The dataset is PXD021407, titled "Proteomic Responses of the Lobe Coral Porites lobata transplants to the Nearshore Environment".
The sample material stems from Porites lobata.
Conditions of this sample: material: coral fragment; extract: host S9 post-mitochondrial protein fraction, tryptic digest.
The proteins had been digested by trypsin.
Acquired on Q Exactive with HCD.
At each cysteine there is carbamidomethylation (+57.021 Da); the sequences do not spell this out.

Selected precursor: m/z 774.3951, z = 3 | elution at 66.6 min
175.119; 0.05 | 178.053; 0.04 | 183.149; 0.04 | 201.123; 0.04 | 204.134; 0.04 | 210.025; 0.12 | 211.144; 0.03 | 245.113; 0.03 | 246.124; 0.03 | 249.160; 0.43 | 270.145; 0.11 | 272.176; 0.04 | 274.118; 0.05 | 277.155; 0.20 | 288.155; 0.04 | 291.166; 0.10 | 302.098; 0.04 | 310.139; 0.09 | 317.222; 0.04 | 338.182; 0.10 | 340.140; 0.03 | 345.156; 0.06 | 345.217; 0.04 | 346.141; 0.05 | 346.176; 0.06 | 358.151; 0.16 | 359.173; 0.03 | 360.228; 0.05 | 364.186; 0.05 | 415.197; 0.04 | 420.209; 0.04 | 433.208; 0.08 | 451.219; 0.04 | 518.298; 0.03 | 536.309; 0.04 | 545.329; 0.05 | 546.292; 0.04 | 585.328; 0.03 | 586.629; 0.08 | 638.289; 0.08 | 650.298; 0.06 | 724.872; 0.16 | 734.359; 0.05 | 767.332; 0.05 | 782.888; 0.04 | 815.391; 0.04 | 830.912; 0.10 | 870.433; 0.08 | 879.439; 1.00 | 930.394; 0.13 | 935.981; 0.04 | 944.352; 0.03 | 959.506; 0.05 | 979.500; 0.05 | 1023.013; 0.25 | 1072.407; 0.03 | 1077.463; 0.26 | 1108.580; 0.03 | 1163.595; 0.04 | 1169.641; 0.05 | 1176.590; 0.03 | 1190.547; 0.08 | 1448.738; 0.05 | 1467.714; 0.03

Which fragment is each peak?
183.149	int(LP-28)
201.123	int(LS)
204.134	y2
211.144	int(LP)
249.160	a2
270.145	int(LSS-18)
277.155	b2
288.155	int(LSS)
291.166	y3
310.139	int(PPD)
346.176	b3-18
364.186	b3
420.209	y4
433.208	b4-18
451.219	b4
546.292	b5-18
650.298	y6
724.872	y13^2
830.912	y15^2
870.433	y16-18^2
879.439	y16^2
935.981	y17^2
979.500	y18^2
1023.013	y19^2
1163.595	y11
1448.738	y13

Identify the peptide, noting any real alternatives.
YLSSLPPDERPFGLVTEESGK
Confidence in the match: very high

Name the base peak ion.
m/z 879.439 corresponds to y16^2, i.e. the last 16 residues (PPDERPFGLVTEESGK), charge 2+.

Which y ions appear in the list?
y2, y3, y4, y6, y11, y13, y15, y16, y17, y18 and y19.

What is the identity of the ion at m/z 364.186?
The ion b3 accounts for m/z 364.186: the first 3 residues (YLS), charge 1+.